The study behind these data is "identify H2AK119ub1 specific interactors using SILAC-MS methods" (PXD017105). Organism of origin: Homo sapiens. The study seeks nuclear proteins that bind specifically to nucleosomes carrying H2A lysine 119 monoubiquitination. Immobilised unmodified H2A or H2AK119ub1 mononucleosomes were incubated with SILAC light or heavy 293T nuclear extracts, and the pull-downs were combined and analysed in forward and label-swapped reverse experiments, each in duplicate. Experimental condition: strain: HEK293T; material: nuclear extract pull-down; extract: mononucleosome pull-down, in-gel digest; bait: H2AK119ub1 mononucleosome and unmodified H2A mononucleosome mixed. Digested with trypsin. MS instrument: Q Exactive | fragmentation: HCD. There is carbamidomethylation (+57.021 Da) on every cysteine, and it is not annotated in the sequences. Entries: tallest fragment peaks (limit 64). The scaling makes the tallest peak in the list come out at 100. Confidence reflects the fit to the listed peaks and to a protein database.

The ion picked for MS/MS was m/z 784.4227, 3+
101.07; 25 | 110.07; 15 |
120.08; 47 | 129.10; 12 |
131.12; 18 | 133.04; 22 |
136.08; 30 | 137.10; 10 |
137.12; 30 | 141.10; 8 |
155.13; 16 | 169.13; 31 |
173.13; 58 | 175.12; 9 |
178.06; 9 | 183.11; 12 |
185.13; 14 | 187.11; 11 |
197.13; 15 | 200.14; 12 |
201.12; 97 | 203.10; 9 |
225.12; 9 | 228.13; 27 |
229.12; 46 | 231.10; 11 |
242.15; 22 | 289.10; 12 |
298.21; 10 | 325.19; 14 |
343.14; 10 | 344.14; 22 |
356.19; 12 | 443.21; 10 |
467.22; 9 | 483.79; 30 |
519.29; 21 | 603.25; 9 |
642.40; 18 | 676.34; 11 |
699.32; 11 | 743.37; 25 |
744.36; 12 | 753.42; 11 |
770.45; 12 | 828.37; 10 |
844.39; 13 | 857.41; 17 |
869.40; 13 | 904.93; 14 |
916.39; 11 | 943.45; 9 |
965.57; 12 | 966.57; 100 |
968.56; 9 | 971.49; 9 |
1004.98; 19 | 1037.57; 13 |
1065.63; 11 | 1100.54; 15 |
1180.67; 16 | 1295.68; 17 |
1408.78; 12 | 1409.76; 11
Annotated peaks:
966.57 → y8
201.12 → b2
173.13 → a2
120.08 → imm F
229.12 → internal LD
169.13 → internal VP-CO
137.12 → y1-H2O
483.79 → y8²⁺
228.13 → internal NL
101.07 → imm Q
133.04 → imm C(cam)
344.14 → internal LDD
242.15 → internal LGA
642.40 → y5
1295.68 → y11
1180.67 → y10
155.13 → y1
197.13 → internal VP
325.19 → internal PVQ
844.39 → b8
1408.78 → y12
356.19 → internal QNL
770.45 → y6
183.11 → b2-H2O
200.14 → internal NL-CO
289.10 → internal CQ
699.32 → b6-NH3
1065.63 → y9
753.42 → y6-NH3
343.14 → b3-H2O
443.21 → internal VLDD
603.25 → b5
943.45 → b9
Possible sequences:
  LSCQNLGAVLDDVPVQGFFK[Label:13C(6)15N(2)]K[Label:13C(6)15N(2)] (90%)
Calculated monoisotopic mass: 2350.2326 Da; Precursor error: +5.8 ppm; Explained intensity: 66%; Protein match: Protein RRP5 homolog (PDCD11, Q14690); Location: 359-379; Taxon: Homo sapiens